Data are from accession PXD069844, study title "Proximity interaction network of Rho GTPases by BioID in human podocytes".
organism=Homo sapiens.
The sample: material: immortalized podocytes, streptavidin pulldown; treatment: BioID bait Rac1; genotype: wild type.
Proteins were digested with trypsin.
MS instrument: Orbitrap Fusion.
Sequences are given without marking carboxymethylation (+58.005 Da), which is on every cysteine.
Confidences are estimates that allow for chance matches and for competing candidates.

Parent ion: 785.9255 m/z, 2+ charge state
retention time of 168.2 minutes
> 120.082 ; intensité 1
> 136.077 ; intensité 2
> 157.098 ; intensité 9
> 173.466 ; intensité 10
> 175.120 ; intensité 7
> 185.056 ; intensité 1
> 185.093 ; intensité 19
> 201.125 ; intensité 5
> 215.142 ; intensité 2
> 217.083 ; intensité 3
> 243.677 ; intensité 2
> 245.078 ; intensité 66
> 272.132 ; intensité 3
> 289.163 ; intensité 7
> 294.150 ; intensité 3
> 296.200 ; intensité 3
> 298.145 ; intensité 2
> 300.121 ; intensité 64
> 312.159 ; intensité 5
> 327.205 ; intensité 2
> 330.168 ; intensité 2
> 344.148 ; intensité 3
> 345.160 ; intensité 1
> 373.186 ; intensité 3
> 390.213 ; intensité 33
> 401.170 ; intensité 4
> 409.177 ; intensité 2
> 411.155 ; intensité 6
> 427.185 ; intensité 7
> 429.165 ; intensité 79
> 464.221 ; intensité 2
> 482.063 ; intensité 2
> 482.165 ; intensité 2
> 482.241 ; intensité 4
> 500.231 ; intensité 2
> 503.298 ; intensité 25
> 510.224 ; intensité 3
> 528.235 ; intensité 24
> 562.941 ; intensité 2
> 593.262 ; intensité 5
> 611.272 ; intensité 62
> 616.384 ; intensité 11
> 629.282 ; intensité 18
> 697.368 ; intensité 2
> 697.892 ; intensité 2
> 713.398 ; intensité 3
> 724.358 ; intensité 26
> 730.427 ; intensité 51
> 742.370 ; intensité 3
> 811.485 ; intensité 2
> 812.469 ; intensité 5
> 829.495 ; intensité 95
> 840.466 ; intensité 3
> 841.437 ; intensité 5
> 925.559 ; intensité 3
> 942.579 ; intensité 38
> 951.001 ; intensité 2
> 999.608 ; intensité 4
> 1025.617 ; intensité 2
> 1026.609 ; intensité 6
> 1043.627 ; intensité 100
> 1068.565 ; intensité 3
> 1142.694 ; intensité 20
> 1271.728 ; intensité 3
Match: [+27.9949]-GVDEVTIVNILTNR (confidence 0.90)
Modified residues: formylation on the N-terminus; Monoisotopic mass: 1569.8362 Da; Mass error: +0.1 ppm; Bonds covered: 12 of 13; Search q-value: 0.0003; Protein match: Annexin A2 (ANXA2, P07355)
Peak labels:
  157.098 a2
  175.120 y1
  185.093 b2
  201.125 VT internal
  215.142 TI internal
  217.083 DE-28 internal
  245.078 DE internal
  289.163 y2
  300.121 b3
  312.159 EVT-18 internal
  327.205 IVN internal
  330.168 EVT internal
  344.148 VDE internal
  373.186 y3-17
  390.213 y3
  401.170 a4
  411.155 b4-18
  429.165 b4
  503.298 y4
  510.224 b5-18
  528.235 b5
  611.272 b6-18
  616.384 y5
  629.282 b6
  713.398 y6-17
  724.358 b7-18
  730.427 y6
  742.370 b7
  811.485 y7-18
  812.469 y7-17
  829.495 y7
  841.437 b8
  925.559 y8-17
  942.579 y8
  1025.617 y9-18
  1026.609 y9-17
  1043.627 y9
  1068.565 b10
  1142.694 y10